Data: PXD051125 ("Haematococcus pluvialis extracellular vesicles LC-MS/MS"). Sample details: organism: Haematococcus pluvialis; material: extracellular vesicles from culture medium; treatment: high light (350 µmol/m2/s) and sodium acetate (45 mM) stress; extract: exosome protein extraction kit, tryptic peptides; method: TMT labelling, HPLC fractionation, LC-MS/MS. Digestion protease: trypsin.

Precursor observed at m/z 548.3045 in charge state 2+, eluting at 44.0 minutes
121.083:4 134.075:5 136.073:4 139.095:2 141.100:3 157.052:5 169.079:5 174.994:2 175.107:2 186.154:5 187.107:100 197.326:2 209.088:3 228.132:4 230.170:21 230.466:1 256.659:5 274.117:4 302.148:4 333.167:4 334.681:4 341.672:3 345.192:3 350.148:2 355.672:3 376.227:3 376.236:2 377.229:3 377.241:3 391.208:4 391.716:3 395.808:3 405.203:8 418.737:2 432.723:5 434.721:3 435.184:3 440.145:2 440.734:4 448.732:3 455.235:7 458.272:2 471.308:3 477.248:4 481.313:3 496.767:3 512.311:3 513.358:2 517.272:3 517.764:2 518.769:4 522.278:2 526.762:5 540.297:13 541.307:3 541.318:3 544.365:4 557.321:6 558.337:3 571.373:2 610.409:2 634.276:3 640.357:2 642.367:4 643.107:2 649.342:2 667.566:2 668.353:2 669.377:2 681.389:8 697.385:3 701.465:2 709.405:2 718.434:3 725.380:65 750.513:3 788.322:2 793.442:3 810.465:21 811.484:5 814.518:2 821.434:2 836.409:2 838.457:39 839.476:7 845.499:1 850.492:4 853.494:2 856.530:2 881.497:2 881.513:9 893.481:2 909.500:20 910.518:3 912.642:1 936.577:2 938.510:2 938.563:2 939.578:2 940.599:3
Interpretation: [TMT6plex]-FYQGLAPA
Confidence in the match: high, 95%
Modifications: a TMT 6/10/11-plex tag on the N-terminus
Elemental formula: C50[13C]4H79N10[15N]O13
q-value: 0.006
Order not shown by the fragments: P7-A8
Fragment annotation: 136.073 = immonium Y | 187.107 = y2 | 230.170 = cleaved tag | 377.241 = b1 | 512.311 = a2 | 540.297 = b2 | 640.357 = a3 | 668.353 = b3 | 697.385 = a4 | 725.380 = b4 | 810.465 = a5 | 821.434 = b5-NH3 | 838.457 = b5 | 909.500 = b6